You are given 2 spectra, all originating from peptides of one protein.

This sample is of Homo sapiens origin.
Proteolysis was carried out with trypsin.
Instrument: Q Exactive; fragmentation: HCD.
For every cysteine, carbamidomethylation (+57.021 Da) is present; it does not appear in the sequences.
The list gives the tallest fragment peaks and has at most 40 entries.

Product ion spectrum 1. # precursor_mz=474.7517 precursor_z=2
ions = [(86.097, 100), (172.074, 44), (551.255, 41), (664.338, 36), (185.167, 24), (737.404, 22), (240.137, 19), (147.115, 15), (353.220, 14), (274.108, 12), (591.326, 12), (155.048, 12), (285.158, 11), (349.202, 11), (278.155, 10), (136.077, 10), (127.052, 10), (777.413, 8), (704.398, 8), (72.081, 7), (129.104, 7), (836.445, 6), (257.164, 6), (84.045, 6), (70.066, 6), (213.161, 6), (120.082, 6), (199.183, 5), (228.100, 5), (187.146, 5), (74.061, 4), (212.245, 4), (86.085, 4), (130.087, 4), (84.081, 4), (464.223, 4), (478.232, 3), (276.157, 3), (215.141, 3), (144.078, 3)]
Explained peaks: 86.10 [imm L/I] | 172.07 [b2] | 551.26 [y5] | 664.34 [y6] | 147.12 [y1] | 274.11 [int(SDA)] | 155.05 [b2-NH3] | 285.16 [b3] | 278.16 [y2] | 777.41 [y7] | 129.10 [y1-H2O] | 257.16 [a3] | 130.09 [y1-NH3] | 84.08 [imm K-NH3] | 464.22 [y4] | 144.08 [a2]
Top hit: GNIISDAMK - 0.99

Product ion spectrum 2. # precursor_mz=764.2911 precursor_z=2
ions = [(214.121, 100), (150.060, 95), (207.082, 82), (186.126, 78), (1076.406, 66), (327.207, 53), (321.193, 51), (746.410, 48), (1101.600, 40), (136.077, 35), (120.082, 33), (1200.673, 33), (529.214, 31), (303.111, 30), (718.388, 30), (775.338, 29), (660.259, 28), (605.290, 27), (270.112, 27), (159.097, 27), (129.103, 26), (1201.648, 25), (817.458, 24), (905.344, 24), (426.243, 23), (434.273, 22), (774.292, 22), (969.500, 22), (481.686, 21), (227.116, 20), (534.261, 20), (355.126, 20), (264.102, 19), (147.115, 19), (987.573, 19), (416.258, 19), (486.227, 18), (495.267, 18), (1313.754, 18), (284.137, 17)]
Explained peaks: 150.06 [y1] | 207.08 [y2] | 1076.41 [b13] | 529.21 [b6] | 660.26 [b7] | 270.11 [b3] | 905.34 [b10] | 264.10 [y3]
Top hit: DPGMGAMGGMGGGMGGGM - 0.99

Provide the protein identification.
60 kDa heat shock protein, mitochondrial (HSPD1, P10809).

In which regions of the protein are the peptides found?
GNIISDAMK (183-191), DPGMGAMGGMGGGMGGGM (555-572).

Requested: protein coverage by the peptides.
They account for 27 of the protein's 573 residues (5%).